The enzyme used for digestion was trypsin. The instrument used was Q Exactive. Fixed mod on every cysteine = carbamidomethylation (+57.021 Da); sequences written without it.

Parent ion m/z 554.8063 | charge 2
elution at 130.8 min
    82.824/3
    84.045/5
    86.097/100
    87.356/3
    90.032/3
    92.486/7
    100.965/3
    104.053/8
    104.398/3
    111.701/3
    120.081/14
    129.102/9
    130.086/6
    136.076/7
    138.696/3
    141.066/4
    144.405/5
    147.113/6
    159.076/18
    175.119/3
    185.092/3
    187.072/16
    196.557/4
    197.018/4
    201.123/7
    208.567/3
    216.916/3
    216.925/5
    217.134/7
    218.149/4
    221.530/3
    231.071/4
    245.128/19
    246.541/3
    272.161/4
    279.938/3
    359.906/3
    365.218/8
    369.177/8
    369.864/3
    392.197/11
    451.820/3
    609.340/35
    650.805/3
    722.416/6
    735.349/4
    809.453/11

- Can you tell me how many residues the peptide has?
  10 residues.

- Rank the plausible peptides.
  DAISIPFFAK, confident, 99%

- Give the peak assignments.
  86.097 -> immonium L/I, 609.340 -> y5, 245.128 -> int(PF), 159.076 -> a2, 187.072 -> b2, 120.081 -> immonium F, 392.197 -> int(PFF), 809.453 -> y7, 129.102 -> y1-H2O, 369.177 -> b4-H2O, 365.218 -> y3, 201.123 -> y2-NH3, 217.134 -> int(PF-CO), 147.113 -> y1, 130.086 -> y1-NH3, 722.416 -> y6, 272.161 -> a3, 218.149 -> y2

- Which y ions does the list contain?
  y1, y2, y3, y5, y6 and y7.

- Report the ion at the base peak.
  For m/z 86.097, the assignment is immonium L/I: the immonium ion of leucine or isoleucine.

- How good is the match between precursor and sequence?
  Referenced to the computed m/z of 554.8055, the error is +1.4 ppm.